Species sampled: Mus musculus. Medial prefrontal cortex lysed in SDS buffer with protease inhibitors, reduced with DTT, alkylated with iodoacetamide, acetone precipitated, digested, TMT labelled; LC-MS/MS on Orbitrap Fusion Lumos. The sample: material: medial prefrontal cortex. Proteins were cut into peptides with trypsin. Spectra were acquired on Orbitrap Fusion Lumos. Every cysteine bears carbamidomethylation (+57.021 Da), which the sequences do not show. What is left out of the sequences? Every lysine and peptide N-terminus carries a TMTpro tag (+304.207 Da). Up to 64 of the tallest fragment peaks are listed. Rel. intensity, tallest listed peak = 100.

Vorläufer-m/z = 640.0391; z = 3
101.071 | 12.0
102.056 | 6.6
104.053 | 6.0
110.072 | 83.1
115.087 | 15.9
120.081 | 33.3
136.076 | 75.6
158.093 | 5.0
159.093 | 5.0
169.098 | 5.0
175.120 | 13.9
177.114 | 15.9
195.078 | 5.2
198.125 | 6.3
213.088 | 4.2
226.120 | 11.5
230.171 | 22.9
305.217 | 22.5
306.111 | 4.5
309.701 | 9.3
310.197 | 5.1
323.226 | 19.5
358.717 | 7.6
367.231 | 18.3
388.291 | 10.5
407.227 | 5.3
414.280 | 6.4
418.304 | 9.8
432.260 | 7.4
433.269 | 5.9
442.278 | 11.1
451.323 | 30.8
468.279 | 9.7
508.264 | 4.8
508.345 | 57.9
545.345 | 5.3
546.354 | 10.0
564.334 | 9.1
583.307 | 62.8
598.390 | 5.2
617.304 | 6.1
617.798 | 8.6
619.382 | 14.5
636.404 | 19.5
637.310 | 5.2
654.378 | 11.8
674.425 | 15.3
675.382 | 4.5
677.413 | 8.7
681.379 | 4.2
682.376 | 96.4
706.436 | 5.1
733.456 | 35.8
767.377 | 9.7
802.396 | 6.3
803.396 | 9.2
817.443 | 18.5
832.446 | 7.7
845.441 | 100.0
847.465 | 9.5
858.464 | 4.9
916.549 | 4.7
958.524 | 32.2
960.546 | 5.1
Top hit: YDVYLINPQGK
Assignment confidence: secure
Elemental formula: C77[13C]14H142N16[15N]4O24; Theoretical neutral mass: 1917.0857 Da; Intensity explained: 58%; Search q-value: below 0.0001; Source protein: Methyl-CpG-binding protein 2 (Mecp2, Q9Z2D6); Residues the ladder does not order: I6-N7
Ion assignments: {"101.07": "imm Q", "136.08": "imm Y", "198.13": "internal PQ-CO", "226.12": "internal PQ", "305.22": "cleaved tag", "358.72": "y4-NH3^2+", "367.23": "y4^2+", "451.32": "y1", "468.28": "b1", "508.35": "y2", "583.31": "b2", "619.38": "y3-NH3", "636.40": "y3", "654.38": "a3", "682.38": "b3", "733.46": "y4", "817.44": "a4", "845.44": "b4", "958.52": "b5"}